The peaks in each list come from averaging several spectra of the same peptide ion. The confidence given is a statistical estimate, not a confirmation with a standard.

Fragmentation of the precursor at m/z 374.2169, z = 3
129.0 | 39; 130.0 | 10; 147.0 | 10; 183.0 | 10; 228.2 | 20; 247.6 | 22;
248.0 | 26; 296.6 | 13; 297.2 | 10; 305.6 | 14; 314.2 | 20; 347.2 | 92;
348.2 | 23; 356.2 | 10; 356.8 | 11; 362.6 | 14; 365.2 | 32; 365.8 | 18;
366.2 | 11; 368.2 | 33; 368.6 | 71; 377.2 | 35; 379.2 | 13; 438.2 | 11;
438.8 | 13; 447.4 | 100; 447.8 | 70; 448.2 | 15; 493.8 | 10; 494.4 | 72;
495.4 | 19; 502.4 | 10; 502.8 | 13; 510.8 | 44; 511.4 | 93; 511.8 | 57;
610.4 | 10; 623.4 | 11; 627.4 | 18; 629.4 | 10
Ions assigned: y1 = 147.0; b2 = 228.2; y2 or y4++ = 248.0; b6++ = 314.2; y3 = 347.2; precursor-H2O+++ = 368.6; y8++ = 447.4; y4 = 494.4; y4 iso1 = 495.4; y9++ = 511.4; y5 = 623.4; b6 = 627.4
Possible identities:
  VKVGNEFVTK 99%
PTMs: none | Matched intensity: 49% | Cleavages seen: 6 of 9

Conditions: The biological source of the sample is Danio rerio. Which fragmentation method? CID. Fragment m/z values are accurate only to about 0.5.